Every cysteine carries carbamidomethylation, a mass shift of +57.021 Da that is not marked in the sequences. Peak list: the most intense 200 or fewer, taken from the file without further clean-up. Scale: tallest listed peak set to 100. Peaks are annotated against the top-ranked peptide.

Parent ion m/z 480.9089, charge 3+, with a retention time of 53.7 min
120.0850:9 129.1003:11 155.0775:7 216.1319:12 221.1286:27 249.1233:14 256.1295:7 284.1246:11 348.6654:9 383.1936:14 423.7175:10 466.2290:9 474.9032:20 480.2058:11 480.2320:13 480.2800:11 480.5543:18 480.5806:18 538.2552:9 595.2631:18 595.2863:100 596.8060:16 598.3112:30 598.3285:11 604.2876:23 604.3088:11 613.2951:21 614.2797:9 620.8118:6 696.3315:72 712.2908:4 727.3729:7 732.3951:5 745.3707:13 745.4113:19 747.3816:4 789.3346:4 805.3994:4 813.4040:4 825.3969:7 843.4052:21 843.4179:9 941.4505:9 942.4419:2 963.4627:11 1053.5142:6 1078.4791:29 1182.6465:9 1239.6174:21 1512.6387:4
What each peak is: y5 = 595.29, y6 = 696.33, b6 = 598.31, int FT-CO = 221.13, y11-H2O++ = 604.29, y11++ = 613.30, y7 = 843.41, precursor-H2O+++ = 474.90, int FT = 249.12, b7 = 745.37, b2 = 216.13, b8++ = 423.72, y6++ = 348.67, y4 = 538.26, b7-H2O = 727.37, y7-H2O = 825.40, y9-H2O = 1053.51, y8 = 942.44
Shortlist:
- SKPGEVFTGSEFR (highly likely, 90%)
Modified residues: none
Chemical formula: C64H97N17O21
Monoisotopic mass: 1439.7045 Da
Error: +0.3 ppm
From protein: DnaJ like protein subfamily A member 1 (D915_004076, A0A2H1CGR4)
Protein's organism: Fasciola hepatica
Neutral mass: 1439.705 Da
Residues whose order the peaks leave open: S1-K2, P3-E5, S10-R13

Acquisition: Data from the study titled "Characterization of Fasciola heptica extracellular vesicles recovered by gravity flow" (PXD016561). The origin of the sample is Fasciola hepatica. enzyme=trypsin.